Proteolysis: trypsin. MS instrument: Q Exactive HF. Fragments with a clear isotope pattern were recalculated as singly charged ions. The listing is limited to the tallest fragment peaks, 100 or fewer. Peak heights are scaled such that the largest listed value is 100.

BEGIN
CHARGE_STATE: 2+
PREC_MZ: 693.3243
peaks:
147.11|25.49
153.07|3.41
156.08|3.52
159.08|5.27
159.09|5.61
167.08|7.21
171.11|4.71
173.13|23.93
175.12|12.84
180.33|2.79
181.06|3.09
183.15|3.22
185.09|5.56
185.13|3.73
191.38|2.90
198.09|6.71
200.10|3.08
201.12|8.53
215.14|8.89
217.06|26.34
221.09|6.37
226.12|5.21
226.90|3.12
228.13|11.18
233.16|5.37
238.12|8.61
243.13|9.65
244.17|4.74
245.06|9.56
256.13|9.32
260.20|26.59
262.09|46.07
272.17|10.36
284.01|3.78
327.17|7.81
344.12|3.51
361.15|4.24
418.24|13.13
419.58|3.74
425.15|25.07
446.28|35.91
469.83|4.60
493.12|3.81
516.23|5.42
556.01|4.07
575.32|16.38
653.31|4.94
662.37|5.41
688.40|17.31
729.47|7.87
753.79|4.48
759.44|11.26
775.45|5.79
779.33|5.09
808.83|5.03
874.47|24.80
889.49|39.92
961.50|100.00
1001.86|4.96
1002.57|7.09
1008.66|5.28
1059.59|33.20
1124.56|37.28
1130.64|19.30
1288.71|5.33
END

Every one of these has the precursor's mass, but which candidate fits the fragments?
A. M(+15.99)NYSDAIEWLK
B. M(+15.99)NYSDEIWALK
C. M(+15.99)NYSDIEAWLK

A fits best.

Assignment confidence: 0.99
Ions assigned:
147.11 → y1
159.09 → imm. W
185.13 → AI internal
198.09 → b2-64
215.14 → IE-28 internal
243.13 → IE internal
245.06 → b2-17
260.20 → y2
262.09 → b2
361.15 → b3-64
425.15 → b3
446.28 → y3
575.32 → y4
688.40 → y5
759.44 → y6
874.47 → y7
961.50 → y8
1124.56 → y9